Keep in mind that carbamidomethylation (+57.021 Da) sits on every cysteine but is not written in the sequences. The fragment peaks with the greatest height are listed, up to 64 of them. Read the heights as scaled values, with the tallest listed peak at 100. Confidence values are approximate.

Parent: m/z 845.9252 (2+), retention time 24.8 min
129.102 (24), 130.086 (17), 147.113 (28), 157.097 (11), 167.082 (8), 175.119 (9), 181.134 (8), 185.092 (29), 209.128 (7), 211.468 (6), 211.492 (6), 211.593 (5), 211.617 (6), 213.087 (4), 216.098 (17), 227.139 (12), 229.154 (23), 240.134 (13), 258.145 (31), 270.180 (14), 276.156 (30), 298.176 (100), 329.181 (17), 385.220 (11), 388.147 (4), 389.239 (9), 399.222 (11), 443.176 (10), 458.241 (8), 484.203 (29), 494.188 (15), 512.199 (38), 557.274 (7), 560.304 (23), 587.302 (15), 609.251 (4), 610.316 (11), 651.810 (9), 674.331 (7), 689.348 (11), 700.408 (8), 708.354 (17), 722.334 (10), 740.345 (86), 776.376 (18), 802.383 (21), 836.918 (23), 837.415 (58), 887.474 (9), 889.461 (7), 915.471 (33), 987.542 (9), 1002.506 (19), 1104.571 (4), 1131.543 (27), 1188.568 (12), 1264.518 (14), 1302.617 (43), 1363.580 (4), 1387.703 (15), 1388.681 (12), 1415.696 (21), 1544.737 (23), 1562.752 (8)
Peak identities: 147.113 = y1, 276.156 = y2, 389.239 = y3, 560.304 = y5, 689.348 = y6, 776.376 = y7, 889.461 = y8, 385.220 = b3, 587.302 = b5, 674.331 = b6, 802.383 = b7, 915.471 = b8, 458.241 = b8 2+, 1002.506 = b9, 1131.543 = b10, 1188.568 = b11, 1302.617 = b12, 651.810 = b12 2+, 1415.696 = b13, 708.354 = b13 2+, 1544.737 = b14, 129.102 = y1-H2O, 130.086 = y1-NH3, 258.145 = y2-H2O, 557.274 = b10-H2O 2+, 887.474 = a8, 1387.703 = a13, 836.918 = precursor-H2O 2+, 837.415 = precursor-NH3 2+, 216.098 = internal-SQ, 329.181 = internal-SQL, 388.147 = internal-SEGN
Call: RVEAMSQLSEGNIEK 99%
PTMs: none
Molecular formula: C69H119N21O26S
Explained intensity: 54%
Bonds covered: 11 of 14
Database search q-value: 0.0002
Protein match: STI1 domain-containing protein (PSYICH_LOCUS5181, A0A9P0CQ41)
Neutral mass: 1689.836 Da

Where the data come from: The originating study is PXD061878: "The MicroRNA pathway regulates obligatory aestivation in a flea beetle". Species of origin: Psylliodes chrysocephalus. The sample: material: whole body, adult females (pool of 4). Proteins were proteolysed with trypsin. The peptide ions were fragmented by HCD; the mass spectrometer was Q Exactive.